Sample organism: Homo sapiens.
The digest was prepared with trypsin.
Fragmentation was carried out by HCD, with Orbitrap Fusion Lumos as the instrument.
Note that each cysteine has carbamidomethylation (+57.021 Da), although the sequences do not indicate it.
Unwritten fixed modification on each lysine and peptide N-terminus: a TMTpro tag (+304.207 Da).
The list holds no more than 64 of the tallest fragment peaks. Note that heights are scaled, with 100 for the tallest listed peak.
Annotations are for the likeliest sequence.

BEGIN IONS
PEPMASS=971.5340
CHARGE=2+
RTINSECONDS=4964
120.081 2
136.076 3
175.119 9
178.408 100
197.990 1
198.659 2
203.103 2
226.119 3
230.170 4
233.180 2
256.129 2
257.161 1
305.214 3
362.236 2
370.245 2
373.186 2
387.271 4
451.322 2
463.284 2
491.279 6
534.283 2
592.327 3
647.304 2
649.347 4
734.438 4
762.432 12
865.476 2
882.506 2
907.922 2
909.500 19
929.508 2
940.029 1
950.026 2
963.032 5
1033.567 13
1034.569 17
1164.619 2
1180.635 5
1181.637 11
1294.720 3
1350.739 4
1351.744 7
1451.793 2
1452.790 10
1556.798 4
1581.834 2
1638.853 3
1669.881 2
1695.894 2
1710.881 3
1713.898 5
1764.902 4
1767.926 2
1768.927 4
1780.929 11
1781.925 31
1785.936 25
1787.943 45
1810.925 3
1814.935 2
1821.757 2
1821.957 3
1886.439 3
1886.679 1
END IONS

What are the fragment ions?
y1 at 175.119, y3 at 387.271, y7 at 865.476, y9 at 1033.567, y10 at 1180.635, y12 at 1350.739, y13 at 1451.793, b1 at 362.236, b2 at 491.279, b3 at 592.327, b4 at 649.347, b5 at 762.432, b6 at 909.500, b9 at 1164.619, y2-NH3 at 257.161, y3-NH3 at 370.245, a2 at 463.284, a5 at 734.438, internal-PAS at 256.129, internal-PASYVE at 647.304, imm F at 120.081, imm Y at 136.076, whole tag at 305.214, y12 isotope at 1351.744

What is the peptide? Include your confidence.
GETGLFPASYVEIVR
Confidence: very high, 99%
Runners-up: none

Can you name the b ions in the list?
b1, b2, b3, b4, b5, b6 and b9.